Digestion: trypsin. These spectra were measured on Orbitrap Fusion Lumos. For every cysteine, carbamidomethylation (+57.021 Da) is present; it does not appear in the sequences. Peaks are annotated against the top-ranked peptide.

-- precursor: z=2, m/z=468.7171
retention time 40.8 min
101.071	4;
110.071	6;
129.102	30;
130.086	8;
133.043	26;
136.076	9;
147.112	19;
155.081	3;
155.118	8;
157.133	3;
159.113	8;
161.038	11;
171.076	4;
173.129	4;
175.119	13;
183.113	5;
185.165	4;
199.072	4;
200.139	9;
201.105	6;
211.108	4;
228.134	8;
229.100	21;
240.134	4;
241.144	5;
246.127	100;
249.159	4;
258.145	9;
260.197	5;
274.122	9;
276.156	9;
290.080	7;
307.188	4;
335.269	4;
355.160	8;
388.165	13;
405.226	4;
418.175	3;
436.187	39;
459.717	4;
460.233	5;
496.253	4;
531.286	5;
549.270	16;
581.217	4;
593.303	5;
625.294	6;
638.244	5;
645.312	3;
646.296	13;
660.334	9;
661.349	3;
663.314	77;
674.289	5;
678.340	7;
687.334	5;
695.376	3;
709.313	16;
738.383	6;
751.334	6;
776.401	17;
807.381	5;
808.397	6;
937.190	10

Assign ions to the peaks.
[(129.102, "y1-H2O"), (130.086, "y1-NH3"), (133.043, "a1"), (147.112, "y1"), (200.139, "internal-IN-CO"), (228.134, "internal-IN"), (246.127, "a2"), (258.145, "y2-H2O"), (274.122, "b2"), (276.156, "y2"), (290.080, "internal-CE"), (388.165, "b3"), (418.175, "y3-H2O"), (436.187, "y3"), (459.717, "parent-H2O++"), (549.270, "y4"), (663.314, "y5"), (776.401, "y6")]

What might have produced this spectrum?
1. CINLCEK | 0.99

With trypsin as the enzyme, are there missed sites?
There are none.